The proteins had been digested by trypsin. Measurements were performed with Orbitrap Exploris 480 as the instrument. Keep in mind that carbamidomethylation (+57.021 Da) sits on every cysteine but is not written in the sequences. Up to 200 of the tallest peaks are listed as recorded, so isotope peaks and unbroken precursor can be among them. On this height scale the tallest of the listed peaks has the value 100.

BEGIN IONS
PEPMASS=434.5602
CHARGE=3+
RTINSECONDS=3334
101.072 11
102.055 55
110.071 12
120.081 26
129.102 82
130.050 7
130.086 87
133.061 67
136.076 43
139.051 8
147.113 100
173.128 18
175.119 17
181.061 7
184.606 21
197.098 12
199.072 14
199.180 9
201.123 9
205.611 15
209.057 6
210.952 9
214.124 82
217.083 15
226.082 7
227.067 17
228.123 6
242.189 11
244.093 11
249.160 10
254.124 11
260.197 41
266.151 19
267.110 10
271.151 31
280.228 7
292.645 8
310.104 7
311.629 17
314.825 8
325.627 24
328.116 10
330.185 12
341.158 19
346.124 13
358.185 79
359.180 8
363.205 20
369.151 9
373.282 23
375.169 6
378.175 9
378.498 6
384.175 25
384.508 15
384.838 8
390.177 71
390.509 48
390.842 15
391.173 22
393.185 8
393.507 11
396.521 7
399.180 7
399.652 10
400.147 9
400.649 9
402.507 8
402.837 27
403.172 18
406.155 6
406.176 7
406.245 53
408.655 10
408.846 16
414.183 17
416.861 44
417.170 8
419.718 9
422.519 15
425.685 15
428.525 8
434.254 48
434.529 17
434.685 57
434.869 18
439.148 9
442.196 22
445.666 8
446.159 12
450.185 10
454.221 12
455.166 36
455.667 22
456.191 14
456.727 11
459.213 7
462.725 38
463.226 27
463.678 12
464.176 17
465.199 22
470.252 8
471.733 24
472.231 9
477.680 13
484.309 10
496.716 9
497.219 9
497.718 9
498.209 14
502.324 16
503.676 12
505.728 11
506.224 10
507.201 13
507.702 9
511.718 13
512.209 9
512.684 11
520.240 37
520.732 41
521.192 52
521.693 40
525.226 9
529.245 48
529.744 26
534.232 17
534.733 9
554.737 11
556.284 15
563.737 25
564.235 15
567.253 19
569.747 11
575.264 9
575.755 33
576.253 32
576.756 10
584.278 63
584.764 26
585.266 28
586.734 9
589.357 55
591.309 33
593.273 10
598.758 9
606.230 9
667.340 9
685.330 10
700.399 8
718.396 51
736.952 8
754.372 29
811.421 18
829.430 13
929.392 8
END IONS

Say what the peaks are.
y1 +K	147.113
y2 +L	260.197
y3 +L	373.282
y4 +E	502.324
y5 +S	589.357
y6 +E	718.396
b2 +NR	271.151
b3 +S	358.185
b4++ +P	228.123
b5 +E	584.278
b5++	292.645
b8 +ESE	929.392
b8++	465.199
y1-H2O	129.102
y1-NH3	130.086
y4-H2O	484.309
y7-H2O	829.430
b2-NH3	254.124
b3-NH3	341.158
b5-NH3	567.253
a3	330.185
a5	556.284
int EES-H2O	328.116
int EES	346.124
Imm-E	102.055

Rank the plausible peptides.
NRSPEESELLK, probability 0.99